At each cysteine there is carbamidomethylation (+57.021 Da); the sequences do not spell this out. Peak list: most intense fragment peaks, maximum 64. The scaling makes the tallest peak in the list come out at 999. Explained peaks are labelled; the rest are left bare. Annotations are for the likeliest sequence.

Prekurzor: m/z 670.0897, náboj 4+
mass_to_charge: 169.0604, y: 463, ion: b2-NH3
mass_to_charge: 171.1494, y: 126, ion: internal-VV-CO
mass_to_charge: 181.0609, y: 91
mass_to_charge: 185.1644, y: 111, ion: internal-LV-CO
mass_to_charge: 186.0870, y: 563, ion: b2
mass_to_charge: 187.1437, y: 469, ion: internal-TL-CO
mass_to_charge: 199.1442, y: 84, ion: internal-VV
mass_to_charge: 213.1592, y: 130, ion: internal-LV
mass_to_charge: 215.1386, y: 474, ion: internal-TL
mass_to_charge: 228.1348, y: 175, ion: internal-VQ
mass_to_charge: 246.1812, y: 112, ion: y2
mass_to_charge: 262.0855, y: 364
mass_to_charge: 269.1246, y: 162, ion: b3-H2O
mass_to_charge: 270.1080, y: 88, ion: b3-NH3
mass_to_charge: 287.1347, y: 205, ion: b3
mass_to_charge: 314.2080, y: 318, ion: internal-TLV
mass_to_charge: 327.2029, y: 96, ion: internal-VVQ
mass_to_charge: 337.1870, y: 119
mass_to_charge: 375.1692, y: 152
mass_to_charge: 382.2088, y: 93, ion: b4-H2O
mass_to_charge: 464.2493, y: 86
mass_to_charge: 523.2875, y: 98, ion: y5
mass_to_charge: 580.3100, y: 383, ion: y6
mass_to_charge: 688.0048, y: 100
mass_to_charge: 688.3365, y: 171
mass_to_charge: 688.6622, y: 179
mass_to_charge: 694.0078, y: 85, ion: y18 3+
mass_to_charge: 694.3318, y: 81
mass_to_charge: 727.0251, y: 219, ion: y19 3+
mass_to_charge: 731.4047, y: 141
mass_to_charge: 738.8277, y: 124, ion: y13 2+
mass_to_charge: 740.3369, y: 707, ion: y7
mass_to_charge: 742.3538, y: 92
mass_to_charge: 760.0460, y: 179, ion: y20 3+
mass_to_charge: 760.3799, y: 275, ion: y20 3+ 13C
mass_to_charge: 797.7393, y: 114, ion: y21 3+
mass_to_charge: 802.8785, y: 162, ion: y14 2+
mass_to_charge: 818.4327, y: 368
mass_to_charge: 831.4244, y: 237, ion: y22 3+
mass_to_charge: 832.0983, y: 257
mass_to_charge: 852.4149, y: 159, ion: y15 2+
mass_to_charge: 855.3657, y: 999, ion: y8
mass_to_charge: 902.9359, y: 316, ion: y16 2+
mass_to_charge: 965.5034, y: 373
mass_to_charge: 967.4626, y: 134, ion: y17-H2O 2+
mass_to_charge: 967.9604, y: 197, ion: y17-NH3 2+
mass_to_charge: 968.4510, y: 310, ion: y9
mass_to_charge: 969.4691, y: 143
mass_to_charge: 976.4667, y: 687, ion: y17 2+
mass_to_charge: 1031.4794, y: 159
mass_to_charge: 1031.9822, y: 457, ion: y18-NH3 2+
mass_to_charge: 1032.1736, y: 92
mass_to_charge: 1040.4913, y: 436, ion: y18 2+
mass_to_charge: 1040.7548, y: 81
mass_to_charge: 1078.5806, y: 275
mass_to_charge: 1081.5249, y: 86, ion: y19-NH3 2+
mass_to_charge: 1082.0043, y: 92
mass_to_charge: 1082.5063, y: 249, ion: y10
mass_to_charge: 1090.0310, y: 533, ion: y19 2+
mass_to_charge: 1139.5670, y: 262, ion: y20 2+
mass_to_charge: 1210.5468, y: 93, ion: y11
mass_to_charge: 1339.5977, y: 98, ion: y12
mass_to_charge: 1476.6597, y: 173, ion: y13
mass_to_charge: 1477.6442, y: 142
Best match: GQTLVVQFTVKHEQNIDCGGGYVK (prob. 0.99)
PTMs: only the fixed ones; Chemical formula: C117H185N33O37S; Monoisotopic mass: 2676.3330 Da; Precursor mass error: -1.2 ppm; Share of listed intensity explained: 76%; Backbone bonds with an ion: 19 of 23; Source protein: Calreticulin (Calr, P14211); Residues whose order the peaks leave open: G1-Q2, G20-Y22, V23-K24
Likely also present: NM[+15.9949]LFSGTNIAAGK/2 at m/z 670.34, with b2 262.0855 | b3 375.1692 | y8 731.4047 | y9 818.4327 | y10 965.5034

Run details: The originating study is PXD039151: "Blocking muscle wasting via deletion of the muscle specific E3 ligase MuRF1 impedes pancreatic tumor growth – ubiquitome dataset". This one is from Mus musculus. Sample conditions: material: tibialis anterior muscle (pooled); extract: diGly (K-ε-GG) ubiquitin remnant peptide enrichment. Protease used: trypsin. Acquisition details: instrument Orbitrap Fusion Lumos, fragmentation HCD.